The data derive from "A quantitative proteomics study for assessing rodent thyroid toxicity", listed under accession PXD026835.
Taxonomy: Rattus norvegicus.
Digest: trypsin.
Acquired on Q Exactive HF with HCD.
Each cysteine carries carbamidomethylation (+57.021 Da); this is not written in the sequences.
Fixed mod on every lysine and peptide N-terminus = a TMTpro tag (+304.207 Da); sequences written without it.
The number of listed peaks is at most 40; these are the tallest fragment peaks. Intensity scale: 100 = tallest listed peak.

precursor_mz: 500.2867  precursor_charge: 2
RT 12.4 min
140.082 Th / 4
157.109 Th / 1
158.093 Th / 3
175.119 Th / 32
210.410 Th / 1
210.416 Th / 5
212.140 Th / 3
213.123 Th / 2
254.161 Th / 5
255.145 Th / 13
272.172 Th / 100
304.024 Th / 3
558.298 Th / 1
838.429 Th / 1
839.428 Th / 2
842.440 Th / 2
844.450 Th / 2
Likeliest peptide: HTAGGPR (0.95)
Mods: only the fixed ones
Mass error: +0.6 ppm
Intensity explained: 86%
Observed mass: 998.559 Da
Residues the ladder does not order: T2-G5
Annotation: 157.109 -> y_1-H2O, 158.093 -> y_1-NH3, 175.119 -> y_1, 254.161 -> y_2-H2O, 255.145 -> y_2-NH3, 272.172 -> y_2, 558.298 -> y_6